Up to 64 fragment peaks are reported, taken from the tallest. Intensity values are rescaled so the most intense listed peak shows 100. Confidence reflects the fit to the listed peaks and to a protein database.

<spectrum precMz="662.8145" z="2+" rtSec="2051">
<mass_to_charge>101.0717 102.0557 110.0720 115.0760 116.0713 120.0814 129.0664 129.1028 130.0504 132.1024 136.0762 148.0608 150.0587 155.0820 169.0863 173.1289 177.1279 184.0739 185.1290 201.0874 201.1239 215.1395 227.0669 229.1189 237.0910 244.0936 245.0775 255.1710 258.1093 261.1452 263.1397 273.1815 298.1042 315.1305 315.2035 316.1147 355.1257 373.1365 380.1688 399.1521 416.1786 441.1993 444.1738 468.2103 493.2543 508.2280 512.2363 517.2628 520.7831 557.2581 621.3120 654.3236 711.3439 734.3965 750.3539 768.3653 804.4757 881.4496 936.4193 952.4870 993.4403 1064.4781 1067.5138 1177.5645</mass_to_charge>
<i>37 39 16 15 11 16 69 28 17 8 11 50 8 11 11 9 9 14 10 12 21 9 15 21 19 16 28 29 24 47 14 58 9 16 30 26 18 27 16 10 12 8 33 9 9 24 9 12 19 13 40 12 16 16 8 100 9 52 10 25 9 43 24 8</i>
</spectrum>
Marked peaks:
148.0608 → y(1) +E
261.1452 → y(2) +L
517.2628 → y(5) +QGA
654.3236 → y(6) +H
711.3439 → y(7) +G
768.3653 → y(8) +G
881.4496 → y(9) +L
952.4870 → y(10) +A
1067.5138 → y(11) +D
129.0664 → b(2) +GA
258.1093 → b(3) +E
373.1365 → b(4) +D
444.1738 → b(5) +A
557.2581 → b(6) +L
936.4193 → b(10)
993.4403 → b(11) +G
1064.4781 → b(12) +A
1177.5645 → b(13) +L
130.0504 → y(1)-18
750.3539 → y(8)-18
355.1257 → b(4)-18
101.0717 → a(2)
416.1786 → a(5)
185.1290 → internal AL
201.0874 → internal AE
227.0669 → internal ED-18
245.0775 → internal ED
298.1042 → internal AED-18
316.1147 → internal AED
380.1688 → internal GGHQ
102.0557 → Imm-E
110.0720 → Imm-H
Proposed sequence: GAEDALGGHQGALE
Chance of being right: 99%
Chemical formula: C54H85N17O22 | Error: +6.7 ppm | Explained intensity: 61% | Backbone bonds with an ion: 12 of 13 | Measured neutral mass: 1323.614 Da | Residues whose order the peaks leave open: G1-A2

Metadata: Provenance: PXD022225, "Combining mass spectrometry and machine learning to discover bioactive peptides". The sample analysed here came from Mus musculus. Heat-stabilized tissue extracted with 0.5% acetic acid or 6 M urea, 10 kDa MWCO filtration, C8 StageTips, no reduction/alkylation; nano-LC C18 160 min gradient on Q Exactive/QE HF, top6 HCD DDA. The sample: material: brain; strain: C57BL/KS; genotype: Lepr db/+; health: lean control; time: age 15 weeks. Digestion enzyme: none used. The fragmentation method was HCD.